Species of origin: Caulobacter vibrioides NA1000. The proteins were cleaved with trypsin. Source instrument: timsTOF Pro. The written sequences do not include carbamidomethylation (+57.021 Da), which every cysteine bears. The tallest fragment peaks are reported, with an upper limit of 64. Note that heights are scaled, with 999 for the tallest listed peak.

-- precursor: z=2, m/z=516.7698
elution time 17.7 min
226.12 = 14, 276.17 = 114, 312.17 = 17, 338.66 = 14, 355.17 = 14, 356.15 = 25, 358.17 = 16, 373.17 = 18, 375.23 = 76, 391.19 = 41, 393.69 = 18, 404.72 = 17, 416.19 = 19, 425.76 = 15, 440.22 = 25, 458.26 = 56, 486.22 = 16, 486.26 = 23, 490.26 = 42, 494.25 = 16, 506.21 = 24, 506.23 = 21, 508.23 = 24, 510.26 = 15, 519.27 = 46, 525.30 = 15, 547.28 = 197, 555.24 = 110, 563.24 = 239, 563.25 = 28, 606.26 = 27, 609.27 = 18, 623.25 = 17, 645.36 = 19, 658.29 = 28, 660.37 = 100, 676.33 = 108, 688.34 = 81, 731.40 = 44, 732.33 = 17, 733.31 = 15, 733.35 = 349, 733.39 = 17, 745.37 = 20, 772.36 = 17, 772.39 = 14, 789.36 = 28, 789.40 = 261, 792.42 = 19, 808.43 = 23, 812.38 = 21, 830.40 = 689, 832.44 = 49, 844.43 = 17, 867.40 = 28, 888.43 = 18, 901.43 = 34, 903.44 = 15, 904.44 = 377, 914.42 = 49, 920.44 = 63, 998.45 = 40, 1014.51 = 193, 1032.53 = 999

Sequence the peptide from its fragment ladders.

Given a precursor m/z of 516.7698 and a charge of 2+, the neutral mass equals 1031.525 Da.

Starting from water plus a proton (19.018), the y series reads from the C-terminus:
y? 375.23: +356.21 = unidentified residues
y? 490.26: +115.03 = D
y? 547.28: +57.02 = G
y? 660.37: +113.09 = L/I
y? 789.40: +129.03 = E
y? 904.44: +115.04 = D
Interval from the last y ion to the full peptide (MH+): 128.09 = K

Beginning at a proton (1.007), read the b ions from the N-terminus:
b? 373.17: +372.16 = possibly W + W
b? 486.26: +113.09 = L/I

That gives KDELGD[gap 356.21]; these steps do not settle the rest. Any L could be I.

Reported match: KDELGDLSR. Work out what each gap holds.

356.21 Da is LSR, whose residues add up to 356.217.
Peptide mass: 1031.525 Da (calculated).

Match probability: 0.99
Peak labels:
m/z 375.23: y(3)
m/z 490.26: y(4)
m/z 547.28: y(5)
m/z 660.37: y(6)
m/z 789.40: y(7)
m/z 904.44: y(8)
m/z 373.17: b(3)
m/z 486.26: b(4)
m/z 772.39: y(7)-NH3
m/z 226.12: b(2)-H2O
m/z 356.15: b(3)-NH3
m/z 458.26: a(4)
m/z 1032.53: p